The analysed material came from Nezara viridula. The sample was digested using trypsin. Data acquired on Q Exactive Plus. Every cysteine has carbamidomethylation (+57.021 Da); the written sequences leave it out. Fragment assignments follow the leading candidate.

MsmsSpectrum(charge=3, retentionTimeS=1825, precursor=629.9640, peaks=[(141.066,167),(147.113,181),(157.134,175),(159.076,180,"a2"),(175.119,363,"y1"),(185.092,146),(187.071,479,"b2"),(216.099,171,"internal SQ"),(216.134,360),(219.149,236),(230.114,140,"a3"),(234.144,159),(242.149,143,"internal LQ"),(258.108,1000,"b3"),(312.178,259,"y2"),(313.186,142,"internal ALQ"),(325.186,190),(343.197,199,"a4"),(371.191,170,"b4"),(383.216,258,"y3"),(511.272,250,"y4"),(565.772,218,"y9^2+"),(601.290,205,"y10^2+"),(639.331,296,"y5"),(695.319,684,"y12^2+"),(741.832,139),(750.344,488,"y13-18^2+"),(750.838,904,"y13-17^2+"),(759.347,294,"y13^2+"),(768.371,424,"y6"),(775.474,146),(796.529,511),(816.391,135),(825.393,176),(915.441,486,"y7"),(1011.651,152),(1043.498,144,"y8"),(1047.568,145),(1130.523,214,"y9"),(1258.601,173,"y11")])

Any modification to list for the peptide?
No modification to report.

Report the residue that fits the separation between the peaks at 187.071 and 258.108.
The gap is 71.037, which matches alanine (A), residue mass 71.037.

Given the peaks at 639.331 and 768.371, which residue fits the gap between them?
The residue matching the gap of 129.040 is glutamate (E), residue mass 129.043.

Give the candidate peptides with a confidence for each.
ADALQMGASQFEQQAHR 99%

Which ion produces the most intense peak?
m/z 258.108 is assigned as b3, that is, the first 3 residues (ADA), charge 1+.

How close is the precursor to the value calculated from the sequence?
Computed m/z 629.9637, giving +0.4 ppm error.

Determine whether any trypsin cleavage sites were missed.
Missed cleavages: none.